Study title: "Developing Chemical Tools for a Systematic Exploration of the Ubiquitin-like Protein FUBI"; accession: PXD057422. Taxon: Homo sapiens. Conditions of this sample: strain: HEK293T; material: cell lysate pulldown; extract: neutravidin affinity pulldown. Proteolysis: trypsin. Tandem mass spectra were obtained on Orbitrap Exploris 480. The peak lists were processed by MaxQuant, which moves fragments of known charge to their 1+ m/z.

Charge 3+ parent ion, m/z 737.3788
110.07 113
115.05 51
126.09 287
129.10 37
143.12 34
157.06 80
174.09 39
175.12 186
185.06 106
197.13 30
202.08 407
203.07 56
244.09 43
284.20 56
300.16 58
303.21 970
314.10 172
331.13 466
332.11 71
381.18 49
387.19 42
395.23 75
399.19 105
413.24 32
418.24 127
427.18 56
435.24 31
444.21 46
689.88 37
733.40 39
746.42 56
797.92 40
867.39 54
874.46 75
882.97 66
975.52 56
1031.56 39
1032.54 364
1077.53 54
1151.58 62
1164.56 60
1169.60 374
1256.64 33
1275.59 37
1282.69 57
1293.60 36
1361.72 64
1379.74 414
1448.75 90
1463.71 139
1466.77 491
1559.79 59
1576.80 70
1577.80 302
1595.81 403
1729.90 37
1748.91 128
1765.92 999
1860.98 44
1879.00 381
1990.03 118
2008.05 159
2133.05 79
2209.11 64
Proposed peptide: unassigned